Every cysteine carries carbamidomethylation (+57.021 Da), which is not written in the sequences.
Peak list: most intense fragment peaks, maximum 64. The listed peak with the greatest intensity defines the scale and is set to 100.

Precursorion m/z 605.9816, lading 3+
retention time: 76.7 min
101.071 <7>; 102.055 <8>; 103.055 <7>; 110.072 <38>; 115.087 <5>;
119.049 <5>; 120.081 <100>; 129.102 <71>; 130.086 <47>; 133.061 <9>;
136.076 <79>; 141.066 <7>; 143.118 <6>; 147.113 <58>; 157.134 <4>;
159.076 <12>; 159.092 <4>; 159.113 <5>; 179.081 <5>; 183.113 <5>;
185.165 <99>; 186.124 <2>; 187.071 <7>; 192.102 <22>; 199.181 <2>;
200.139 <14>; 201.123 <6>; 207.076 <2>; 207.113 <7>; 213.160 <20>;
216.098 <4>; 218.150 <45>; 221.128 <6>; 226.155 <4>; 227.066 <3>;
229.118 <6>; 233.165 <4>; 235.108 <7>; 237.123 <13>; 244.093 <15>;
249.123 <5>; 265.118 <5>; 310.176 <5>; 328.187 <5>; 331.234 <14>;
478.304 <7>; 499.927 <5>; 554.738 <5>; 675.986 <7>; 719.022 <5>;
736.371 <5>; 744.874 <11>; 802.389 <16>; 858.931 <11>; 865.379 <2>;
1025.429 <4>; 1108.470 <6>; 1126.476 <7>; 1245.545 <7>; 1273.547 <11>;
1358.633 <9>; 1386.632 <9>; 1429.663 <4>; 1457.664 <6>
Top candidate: VLDQYEREGFTFLAK (confidence 0.99)
Modifications: none | Precursor error: +1.5 ppm | From protein: Ubiquitin-like modifier-activating enzyme ATG7 (Atg7, Q9D906) | Taxon: Mus musculus | Order not shown by the fragments: Q4-T11
Fragment ions:
* 101.07 = imm Q
* 102.06 = imm E
* 120.08 = imm F
* 129.10 = y1-H2O
* 130.09 = y1-NH3
* 136.08 = imm Y
* 147.11 = y1
* 159.08 = internal EG-CO
* 185.17 = a2
* 187.07 = internal EG
* 200.14 = y2-H2O
* 201.12 = y2-NH3
* 213.16 = b2
* 216.10 = internal DQ-CO
* 218.15 = y2
* 221.13 = internal FT-CO
* 229.12 = internal LD
* 244.09 = internal DQ
* 249.12 = internal FT
* 310.18 = b3-H2O
* 328.19 = b3
* 331.23 = y3
* 478.30 = y4
* 736.37 = y12-NH3++
* 744.87 = y12++
* 802.39 = y13++
* 858.93 = y14++

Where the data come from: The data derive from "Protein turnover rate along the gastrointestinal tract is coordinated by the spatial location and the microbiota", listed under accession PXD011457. Species: Mus musculus. The sample: fraction: SAX fraction pH 3. Digestion: trypsin. How were the ions fragmented? By HCD.